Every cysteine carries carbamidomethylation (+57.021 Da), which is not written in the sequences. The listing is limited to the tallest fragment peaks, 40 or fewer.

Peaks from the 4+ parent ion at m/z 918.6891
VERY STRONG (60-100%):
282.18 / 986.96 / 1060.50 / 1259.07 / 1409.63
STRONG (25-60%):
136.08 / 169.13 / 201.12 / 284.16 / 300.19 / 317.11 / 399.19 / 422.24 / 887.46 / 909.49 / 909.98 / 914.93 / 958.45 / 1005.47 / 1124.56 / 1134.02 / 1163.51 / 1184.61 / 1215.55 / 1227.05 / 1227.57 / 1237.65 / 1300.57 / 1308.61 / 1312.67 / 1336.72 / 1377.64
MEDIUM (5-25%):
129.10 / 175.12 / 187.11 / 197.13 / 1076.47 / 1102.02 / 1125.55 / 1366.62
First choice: ISVLSASPVSDVSYM[Oxidation]FGSSQSLLHSSNSSHQSSSR
Est. probability: 0.90
PTMs: oxidation on M15
Explained intensity: 71%
Bonds covered: 16 of 34
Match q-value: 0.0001
Taxon: Homo sapiens
Stretches of unproven order: I1-S2, L4-S7, P8-V9, S10-D11, S19-L23, S26-S34
Interpreted peaks: imm(Y) 136.08 | internal PV-CO 169.13 | y1 175.12 | internal SV 187.11 | internal PV 197.13 | b2 201.12 | b3-H2O 282.18 | internal SPV 284.16 | b3 300.19 | internal PVSD 399.19 | y17++ 914.93 | y18++ 958.45 | y19++ 986.96 | y28+++ 1005.47 | y20++ 1060.50 | y10 1076.47 | y21-CH4SO++ 1102.02 | y21++ 1134.02 | y11 1163.51 | y22++ 1215.55 | y23++ 1259.07 | y12 1300.57 | y24++ 1308.61 | y26-CH4SO++ 1377.64 | y26++ 1409.63

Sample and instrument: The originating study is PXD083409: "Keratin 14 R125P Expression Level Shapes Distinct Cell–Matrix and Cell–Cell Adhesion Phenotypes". Sample origin: Homo sapiens. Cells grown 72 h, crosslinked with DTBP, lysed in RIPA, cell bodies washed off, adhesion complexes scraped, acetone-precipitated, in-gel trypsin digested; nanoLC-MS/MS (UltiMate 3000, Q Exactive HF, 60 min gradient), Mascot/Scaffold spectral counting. The proteins had been digested by trypsin. Which instrument? Q Exactive HF.